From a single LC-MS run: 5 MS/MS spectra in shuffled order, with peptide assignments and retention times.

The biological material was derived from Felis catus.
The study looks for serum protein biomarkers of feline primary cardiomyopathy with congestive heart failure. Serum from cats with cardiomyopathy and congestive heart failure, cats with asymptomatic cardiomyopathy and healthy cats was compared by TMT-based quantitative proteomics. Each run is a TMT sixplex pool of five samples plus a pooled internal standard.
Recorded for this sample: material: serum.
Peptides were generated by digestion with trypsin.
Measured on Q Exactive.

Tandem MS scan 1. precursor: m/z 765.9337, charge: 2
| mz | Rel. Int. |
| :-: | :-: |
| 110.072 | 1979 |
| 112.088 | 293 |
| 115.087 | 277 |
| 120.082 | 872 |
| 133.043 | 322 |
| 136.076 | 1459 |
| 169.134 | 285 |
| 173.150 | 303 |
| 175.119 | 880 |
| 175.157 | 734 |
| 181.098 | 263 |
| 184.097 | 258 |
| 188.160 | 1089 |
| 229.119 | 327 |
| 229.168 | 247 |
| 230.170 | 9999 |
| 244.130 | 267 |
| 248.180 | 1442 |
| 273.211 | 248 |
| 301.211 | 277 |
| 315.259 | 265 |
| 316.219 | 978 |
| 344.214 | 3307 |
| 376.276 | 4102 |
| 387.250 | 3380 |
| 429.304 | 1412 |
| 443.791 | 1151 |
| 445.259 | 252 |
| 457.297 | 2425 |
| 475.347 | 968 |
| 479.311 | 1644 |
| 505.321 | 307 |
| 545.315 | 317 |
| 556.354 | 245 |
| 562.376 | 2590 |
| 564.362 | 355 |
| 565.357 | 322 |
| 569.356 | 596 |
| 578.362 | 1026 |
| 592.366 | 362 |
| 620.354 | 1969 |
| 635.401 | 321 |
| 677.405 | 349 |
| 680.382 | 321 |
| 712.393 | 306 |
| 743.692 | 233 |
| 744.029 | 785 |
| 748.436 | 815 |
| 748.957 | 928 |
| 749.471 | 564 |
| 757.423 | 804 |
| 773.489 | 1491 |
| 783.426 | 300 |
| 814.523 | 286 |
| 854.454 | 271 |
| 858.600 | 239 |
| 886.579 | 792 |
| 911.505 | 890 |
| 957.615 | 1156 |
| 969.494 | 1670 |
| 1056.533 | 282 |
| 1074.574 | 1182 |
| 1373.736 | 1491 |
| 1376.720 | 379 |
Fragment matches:
  376.276 y1
  475.347 y2
  562.376 y3
  677.405 y4
  748.436 y5
  911.505 y6
  1074.574 y7
  344.214 b1
  457.297 b2
  620.354 b3
  783.426 b4
  854.454 b5
  969.494 b6
  1056.533 b7
  316.219 a1
  429.304 a2
  592.366 a3
  757.423 precursor-NH3^2+
  136.076 imm(Y)
  230.170 whole tag
Peptide: [TMT6plex]-NIYYADSVK[TMT6plex], probability 99%
RT (min): 67.2

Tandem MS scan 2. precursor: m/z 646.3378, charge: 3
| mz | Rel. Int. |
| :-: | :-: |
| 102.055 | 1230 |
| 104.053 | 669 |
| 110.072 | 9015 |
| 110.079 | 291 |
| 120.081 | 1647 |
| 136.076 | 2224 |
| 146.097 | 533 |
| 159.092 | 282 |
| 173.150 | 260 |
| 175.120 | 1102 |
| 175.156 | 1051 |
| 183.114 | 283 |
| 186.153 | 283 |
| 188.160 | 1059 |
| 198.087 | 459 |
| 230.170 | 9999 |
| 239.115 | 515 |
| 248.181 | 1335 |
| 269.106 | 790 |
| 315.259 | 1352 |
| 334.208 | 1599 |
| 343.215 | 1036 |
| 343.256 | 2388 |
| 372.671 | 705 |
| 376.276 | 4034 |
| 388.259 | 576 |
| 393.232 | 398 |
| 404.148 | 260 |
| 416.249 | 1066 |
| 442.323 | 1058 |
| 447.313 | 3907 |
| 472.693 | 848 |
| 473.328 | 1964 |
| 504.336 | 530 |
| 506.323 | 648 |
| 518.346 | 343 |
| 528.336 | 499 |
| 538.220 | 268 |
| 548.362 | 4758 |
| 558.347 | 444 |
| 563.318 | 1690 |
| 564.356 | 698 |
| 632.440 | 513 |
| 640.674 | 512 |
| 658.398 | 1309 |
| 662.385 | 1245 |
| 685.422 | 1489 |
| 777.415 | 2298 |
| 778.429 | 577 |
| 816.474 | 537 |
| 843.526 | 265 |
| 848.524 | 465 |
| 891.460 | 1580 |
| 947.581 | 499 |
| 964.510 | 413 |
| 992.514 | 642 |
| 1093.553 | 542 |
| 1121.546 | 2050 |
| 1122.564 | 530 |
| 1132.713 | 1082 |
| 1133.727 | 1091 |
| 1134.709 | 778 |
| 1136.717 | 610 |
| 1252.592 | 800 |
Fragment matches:
  376.276 y1
  447.313 y2
  548.362 y3
  685.422 y4
  343.215 y4^2+
  816.474 y5
  416.249 b1
  563.318 b2
  662.385 b3
  777.415 b4
  891.460 b5
  992.514 b6
  1121.546 b7
  1252.592 b8
  334.208 y4-H2O^2+
  388.259 a1
  964.510 a6
  1093.553 a7
  640.674 precursor-NH3^3+
  239.115 int(HT)
  269.106 int(MH)
  102.055 imm(E)
  104.053 imm(M)
  110.072 imm(H)
  120.081 imm(F)
  159.092 imm(W)
  230.170 whole tag
Peptide: [TMT6plex]-WFVDNTEMHTAK[TMT6plex], probability 99%
RT (min): 73.2

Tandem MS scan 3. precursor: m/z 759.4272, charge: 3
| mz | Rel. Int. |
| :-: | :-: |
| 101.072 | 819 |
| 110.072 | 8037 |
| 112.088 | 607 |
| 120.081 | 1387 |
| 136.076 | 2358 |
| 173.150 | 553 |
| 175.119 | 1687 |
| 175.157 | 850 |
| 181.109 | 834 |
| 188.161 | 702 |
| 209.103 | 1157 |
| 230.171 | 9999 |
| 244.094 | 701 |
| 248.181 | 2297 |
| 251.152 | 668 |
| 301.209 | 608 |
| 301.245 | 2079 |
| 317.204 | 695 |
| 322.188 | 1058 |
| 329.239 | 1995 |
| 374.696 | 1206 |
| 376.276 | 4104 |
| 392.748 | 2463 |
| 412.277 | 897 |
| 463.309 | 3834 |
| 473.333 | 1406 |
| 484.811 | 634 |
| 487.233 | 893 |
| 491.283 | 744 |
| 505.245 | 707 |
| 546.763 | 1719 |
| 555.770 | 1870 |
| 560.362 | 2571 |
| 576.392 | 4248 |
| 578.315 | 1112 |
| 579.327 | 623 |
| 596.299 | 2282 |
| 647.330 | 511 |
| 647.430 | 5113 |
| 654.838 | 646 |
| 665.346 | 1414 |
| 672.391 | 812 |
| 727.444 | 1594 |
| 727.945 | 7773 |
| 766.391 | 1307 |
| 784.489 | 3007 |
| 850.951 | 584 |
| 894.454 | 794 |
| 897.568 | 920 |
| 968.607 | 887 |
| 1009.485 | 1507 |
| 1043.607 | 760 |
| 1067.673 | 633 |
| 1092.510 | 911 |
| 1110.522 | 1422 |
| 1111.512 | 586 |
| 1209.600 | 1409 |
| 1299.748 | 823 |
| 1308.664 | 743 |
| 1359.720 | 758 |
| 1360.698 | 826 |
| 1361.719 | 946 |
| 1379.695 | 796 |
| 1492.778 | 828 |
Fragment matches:
  376.276 y1
  463.309 y2
  576.392 y3
  647.430 y4
  784.489 y5
  392.748 y5^2+
  897.568 y6
  968.607 y7
  484.811 y7^2+
  1067.673 y8
  491.283 b3
  578.315 b4
  665.346 b5
  766.391 b6
  894.454 b7
  1009.485 b8
  1110.522 b9
  1209.600 b10
  1308.664 b11
  1379.695 b12
  1492.778 b13
  850.951 b15^2+
  647.330 b5-H2O
  1092.510 b9-H2O
  181.109 int(HA-CO)
  209.103 int(HA)
  244.094 int(QD)
  251.152 int(LH)
  322.188 int(ALH)
  101.072 imm(Q)
  110.072 imm(H)
  120.081 imm(F)
  230.171 whole tag
Peptide: [TMT6plex]-GGFSSTQDTVVALHALSK[TMT6plex], probability 99%
RT (min): 77.3

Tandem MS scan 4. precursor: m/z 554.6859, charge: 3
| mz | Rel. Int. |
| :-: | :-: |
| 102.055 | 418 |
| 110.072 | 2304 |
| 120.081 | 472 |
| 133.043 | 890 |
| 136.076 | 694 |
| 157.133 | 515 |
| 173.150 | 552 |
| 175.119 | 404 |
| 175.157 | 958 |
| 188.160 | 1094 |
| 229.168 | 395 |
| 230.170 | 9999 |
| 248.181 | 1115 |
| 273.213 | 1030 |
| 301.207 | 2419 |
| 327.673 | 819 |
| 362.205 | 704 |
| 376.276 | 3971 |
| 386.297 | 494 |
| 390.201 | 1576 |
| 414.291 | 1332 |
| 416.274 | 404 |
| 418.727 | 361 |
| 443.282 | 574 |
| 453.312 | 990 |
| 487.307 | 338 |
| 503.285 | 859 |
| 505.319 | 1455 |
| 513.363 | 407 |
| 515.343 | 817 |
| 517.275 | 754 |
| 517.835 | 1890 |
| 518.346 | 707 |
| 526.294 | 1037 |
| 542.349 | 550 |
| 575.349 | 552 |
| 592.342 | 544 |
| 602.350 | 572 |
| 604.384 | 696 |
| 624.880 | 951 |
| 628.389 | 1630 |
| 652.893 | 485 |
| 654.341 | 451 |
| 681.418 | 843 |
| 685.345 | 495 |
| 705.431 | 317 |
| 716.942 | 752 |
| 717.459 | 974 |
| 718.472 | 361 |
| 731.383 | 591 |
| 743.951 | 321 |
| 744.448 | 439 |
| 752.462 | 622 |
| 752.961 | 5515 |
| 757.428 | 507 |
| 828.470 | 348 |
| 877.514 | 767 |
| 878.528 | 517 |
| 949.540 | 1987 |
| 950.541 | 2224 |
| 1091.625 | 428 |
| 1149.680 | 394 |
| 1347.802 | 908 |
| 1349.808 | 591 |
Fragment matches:
  376.276 y1
  453.312 y4^2+
  517.835 y5^2+
  1149.680 y6
  575.349 y6^2+
  624.880 y7^2+
  681.418 y8^2+
  301.207 b1
  414.291 b2
  513.363 b3
  628.389 b4
  757.428 b5
  828.470 b6
  273.213 a1
  386.297 a2
  102.055 imm(E)
  230.170 whole tag
Peptide: [TMT6plex]-AIVDEATK[TMT6plex]K[TMT6plex], probability 99%
RT (min): 59.6

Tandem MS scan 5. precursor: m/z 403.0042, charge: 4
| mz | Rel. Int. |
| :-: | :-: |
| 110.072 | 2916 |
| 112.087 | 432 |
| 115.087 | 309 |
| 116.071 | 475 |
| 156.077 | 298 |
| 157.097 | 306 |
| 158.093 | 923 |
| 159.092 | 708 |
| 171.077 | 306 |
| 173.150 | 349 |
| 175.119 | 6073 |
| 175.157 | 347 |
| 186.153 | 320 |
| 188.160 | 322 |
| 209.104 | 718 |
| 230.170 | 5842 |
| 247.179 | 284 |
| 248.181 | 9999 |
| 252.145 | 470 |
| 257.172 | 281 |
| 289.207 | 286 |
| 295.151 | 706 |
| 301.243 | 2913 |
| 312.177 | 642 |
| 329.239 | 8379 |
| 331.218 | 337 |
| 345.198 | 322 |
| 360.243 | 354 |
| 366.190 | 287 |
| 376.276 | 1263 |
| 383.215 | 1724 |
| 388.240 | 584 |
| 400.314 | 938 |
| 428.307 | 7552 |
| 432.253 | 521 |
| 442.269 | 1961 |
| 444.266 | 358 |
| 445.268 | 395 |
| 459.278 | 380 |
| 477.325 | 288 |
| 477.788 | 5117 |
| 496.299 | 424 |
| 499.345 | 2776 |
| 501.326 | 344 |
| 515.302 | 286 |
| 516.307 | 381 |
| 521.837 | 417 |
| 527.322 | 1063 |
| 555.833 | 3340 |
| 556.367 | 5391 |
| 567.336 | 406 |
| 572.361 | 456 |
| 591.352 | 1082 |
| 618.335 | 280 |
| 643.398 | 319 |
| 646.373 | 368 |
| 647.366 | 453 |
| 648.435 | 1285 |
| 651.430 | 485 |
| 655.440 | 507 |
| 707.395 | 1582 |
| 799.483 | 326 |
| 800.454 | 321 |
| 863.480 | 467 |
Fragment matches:
  376.276 y1
  257.172 y2^2+
  442.269 y6^2+
  477.788 y7^2+
  527.322 y8^2+
  555.833 y9^2+
  591.352 y10^2+
  329.239 b1
  428.307 b2
  499.345 b3
  556.367 b4
  655.440 b5
  496.299 y2-NH3
  567.336 y3-NH3
  301.243 a1
  400.314 a2
  157.097 int(GV)
  209.104 int(AH)
  110.072 imm(H)
  230.170 whole tag
Peptide: [TMT6plex]-VVAGVAN[Deamidated]ALAHK[TMT6plex], probability 95%
RT (min): 64.7